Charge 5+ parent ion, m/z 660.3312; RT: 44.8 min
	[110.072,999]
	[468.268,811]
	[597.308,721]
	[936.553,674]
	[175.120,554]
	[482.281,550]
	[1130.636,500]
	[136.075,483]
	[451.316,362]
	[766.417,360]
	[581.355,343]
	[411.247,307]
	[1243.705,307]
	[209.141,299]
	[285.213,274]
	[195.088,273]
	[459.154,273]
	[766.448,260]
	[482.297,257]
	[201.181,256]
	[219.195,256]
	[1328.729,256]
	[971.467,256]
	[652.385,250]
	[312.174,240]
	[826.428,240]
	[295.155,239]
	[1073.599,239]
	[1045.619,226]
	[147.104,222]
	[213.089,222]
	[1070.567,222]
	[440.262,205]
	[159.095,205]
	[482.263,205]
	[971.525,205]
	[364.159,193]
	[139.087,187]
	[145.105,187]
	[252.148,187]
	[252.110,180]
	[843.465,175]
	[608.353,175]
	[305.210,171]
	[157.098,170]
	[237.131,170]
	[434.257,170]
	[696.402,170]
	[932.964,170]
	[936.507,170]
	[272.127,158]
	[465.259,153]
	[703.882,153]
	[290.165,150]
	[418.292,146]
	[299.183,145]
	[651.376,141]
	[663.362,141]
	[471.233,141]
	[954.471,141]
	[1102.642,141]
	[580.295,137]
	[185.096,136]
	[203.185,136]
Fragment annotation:
imm(H)	110.07
imm(Y)	136.08
int. VG	157.10
y1	175.12
int. GH	195.09
int. HV-CO	209.14
int. HV	237.13
int. GHG	252.11
y2-NH3	295.16
intact tag	305.21
y2	312.17
int. PEH	364.16
y3	411.25
int. PDMD	459.15
y4-NH3	465.26
b1	468.27
int. HGLY	471.23
y4	482.28
b2	581.36
y5	597.31
b3	652.39
b10++	703.88
b4	766.45
y7-NH3	826.43
b14++	932.96
b6	936.55
y9-NH3	954.47
y10	1070.57
b7	1073.60
b8	1130.64
b9	1243.71
Match: (itraq8)-YIANLGHGLYPDMDPEHVGAFVDAVHR
ID confidence: secure
Not ruled out: none found
PTMs: an iTRAQ 8-plex tag on the N-terminus | Theoretical neutral mass: 3296.6344 Da | Precursor mass error: -4.5 ppm | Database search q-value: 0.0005 | Precursor neutral mass: 3296.620 Da | Residues the ladder does not order: L5-G6, P11-D14, P15-H17, V18-V22

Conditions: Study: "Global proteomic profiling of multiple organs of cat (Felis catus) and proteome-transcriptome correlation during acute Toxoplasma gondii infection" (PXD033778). The sample comes from Felis catus. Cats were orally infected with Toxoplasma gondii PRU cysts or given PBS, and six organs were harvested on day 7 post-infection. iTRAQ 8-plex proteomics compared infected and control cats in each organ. Experimental condition: time: 7 days post-infection. The sample was digested using trypsin. Instrument = TripleTOF 5600.